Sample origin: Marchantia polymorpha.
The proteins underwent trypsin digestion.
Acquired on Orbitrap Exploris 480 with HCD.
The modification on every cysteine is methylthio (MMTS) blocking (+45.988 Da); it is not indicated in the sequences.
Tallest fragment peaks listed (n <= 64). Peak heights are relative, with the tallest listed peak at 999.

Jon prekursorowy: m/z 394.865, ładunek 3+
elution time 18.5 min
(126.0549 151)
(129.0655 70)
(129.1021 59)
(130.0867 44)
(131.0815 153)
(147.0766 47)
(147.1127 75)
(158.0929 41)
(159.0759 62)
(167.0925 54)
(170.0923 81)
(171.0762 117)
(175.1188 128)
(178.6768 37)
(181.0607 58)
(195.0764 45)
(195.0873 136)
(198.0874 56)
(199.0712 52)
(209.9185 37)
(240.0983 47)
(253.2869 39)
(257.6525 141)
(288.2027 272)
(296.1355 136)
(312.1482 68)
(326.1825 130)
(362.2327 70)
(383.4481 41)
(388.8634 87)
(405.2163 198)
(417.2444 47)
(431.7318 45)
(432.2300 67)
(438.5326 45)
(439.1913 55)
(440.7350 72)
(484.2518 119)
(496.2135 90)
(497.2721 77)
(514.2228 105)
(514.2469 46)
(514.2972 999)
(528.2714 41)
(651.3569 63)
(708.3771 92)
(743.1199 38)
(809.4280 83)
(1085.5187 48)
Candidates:
1. QSSATGHPEIR: secure
Calculated monoisotopic mass: 1181.5789 Da | Explained intensity: 70% | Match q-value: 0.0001 | Taxon: Marchantia polymorpha
What each peak is: 175.1188 y1+, 288.2027 y2+, 417.2444 y3+, 514.2972 y4+, 257.6525 y4++, 651.3569 y5+, 326.1825 y5++, 708.3771 y6+, 809.4280 y7+, 405.2163 y7++, 440.7350 y8++, 484.2518 y9++, 158.0929 y1-NH3+, 497.2721 y4-NH3+, 431.7318 y8-H2O++, 198.0874 b2-H2O+, 199.0712 b2-NH3+, 514.2228 b6-H2O+, 439.1913 b9-H2O++, 388.8634 prec-H2O+++, 131.0815 int(SA-CO), 159.0759 int(SA), 167.0925 int(GH-CO), 195.0873 int(GH), 296.1355 int(TGH)